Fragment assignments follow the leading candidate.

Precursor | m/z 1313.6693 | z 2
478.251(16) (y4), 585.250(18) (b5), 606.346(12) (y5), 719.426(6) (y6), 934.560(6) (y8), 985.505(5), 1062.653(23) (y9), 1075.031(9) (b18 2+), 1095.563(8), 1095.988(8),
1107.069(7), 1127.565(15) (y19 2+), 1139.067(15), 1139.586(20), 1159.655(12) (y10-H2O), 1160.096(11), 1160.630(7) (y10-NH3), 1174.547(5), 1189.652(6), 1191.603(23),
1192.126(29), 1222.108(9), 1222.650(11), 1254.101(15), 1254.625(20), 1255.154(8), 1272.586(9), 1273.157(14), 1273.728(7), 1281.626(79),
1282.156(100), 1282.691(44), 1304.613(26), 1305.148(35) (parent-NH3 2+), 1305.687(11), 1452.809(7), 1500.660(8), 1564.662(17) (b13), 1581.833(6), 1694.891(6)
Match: [+42.0106]-SDKPDM[+15.9949]AEIEKFDKSKLKKTET
ID confidence: probable, 85%
Not ruled out: something unlisted (outside chance, 15%)
PTMs: acetylation on the N-terminus and oxidation on M6
Elemental formula: C113H188N28O41S
Monoisotopic mass: 2625.3207 Da
Precursor mass error: +1.3 ppm
Bond coverage: 7 of 21
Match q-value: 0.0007
From protein: Thymosin beta-4 (TMSB4X, P62328)
Residues: 2-23

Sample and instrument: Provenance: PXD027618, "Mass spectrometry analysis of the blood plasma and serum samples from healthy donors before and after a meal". Sample species: Homo sapiens. Healthy donors gave serum before a meal and 3, 5, 7 and 9 h after a meal to follow how microbiota-derived (non-human) peptides in the bloodstream change over time after food intake. Serum peptidomes were searched against a combined human and human-microbiota protein database. Conditions of this sample: material: blood serum; clinical group: healthy; extract: endogenous peptides (below 10 kDa ultrafiltrate, C18 desalted). The peptides under study were measured in the absence of a protease digestion step. Instrument of acquisition: Q Exactive HF.